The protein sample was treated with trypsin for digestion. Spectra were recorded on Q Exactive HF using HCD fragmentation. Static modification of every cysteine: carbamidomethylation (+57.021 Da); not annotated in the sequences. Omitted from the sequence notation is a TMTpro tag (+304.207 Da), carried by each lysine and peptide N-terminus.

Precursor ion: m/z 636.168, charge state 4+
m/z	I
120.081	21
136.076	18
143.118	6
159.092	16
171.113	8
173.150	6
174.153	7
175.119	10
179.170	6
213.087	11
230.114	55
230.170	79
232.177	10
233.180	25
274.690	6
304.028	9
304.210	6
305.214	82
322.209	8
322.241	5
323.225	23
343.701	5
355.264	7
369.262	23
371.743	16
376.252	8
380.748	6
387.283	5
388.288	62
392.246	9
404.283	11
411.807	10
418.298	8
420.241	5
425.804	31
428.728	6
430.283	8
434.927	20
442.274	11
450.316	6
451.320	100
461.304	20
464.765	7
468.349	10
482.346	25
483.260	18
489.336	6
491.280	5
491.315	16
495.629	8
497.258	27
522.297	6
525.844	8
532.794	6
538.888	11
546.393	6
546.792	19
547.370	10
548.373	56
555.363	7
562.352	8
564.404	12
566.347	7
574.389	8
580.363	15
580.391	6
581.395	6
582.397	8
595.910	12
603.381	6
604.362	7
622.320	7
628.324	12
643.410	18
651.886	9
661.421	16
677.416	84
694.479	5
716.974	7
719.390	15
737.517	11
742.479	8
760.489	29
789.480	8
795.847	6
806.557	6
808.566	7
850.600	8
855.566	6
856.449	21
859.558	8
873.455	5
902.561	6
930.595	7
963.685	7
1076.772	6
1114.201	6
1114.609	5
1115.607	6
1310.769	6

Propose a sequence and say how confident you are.
KLILGGLEKPEK
Probability: 99%
Competing matches: n/a

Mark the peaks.
451.320 y1+ | 580.363 y2+ | 677.416 y3+ | 555.363 y4++ | 737.517 b1+ | 369.262 b1++ | 850.600 b2+ | 425.804 b2++ | 963.685 b3+ | 482.346 b3++ | 1076.772 b4+ | 538.888 b4++ | 595.910 b6++ | 716.974 b8++ | 562.352 y2-H2O+ | 305.214 intact tag